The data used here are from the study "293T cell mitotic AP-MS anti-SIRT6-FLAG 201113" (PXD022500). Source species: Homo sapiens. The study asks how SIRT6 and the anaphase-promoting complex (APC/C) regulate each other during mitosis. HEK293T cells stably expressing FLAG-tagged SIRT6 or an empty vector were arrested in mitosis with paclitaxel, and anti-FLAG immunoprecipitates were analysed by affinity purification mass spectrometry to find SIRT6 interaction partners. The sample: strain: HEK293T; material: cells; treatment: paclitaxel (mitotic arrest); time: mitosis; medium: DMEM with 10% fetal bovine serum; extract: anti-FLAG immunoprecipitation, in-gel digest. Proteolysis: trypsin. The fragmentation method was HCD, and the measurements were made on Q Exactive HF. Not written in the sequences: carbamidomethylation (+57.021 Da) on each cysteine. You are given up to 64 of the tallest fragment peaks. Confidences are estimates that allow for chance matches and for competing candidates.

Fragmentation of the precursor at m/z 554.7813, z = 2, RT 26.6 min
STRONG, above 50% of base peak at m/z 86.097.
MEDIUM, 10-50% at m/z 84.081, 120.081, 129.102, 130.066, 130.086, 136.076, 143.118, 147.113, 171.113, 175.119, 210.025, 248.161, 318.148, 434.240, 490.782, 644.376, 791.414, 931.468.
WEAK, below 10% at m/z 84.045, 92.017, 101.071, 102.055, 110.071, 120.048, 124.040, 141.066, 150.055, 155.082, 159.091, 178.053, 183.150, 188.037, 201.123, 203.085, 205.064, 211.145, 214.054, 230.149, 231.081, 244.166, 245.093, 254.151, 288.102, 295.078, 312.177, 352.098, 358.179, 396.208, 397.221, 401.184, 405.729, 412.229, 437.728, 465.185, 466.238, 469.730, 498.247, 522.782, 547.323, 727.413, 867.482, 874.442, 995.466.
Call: LGM[+15.9949]M[+15.9949]PLWTK
Est. probability: 99%
Could also be: none in contention
Precursor mass error: +2.1 ppm
Explained intensity: 70%
Bonds covered: 8 of 8
From protein: Large ribosomal subunit protein uL3m (MRPL3, P09001)
Protein positions: 104-112
Organism: Homo sapiens
Neutral mass: 1107.548 Da
Ion assignments: 84.081 (Imm-K-NH3); 86.097 (Imm-L/I); 129.102 (y1-H2O); 130.086 (y1-NH3); 143.118 (a2); 147.113 (y1); 159.091 (Imm-W); 171.113 (b2); 183.150 (internal PL-CO); 205.064 (internal GM[+15.9949]); 211.145 (internal PL); 230.149 (y2-H2O); 245.093 (internal M[+15.9949]P); 248.161 (y2); 254.151 (b3-CH4SO); 295.078 (internal M[+15.9949]M[+15.9949]); 318.148 (b3); 352.098 (internal GM[+15.9949]M[+15.9949]); 358.179 (internal M[+15.9949]PL); 396.208 (y6++); 397.221 (internal PLW); 401.184 (b4-CH4SO); 434.240 (y3); 437.728 (y7-CH4SO++); 465.185 (b4); 469.730 (y7++); 522.782 (precursor-CH4SO++); 547.323 (y4); 644.376 (y5); 727.413 (y6-CH4SO); 791.414 (y6); 931.468 (y8-CH4SO); 995.466 (y8)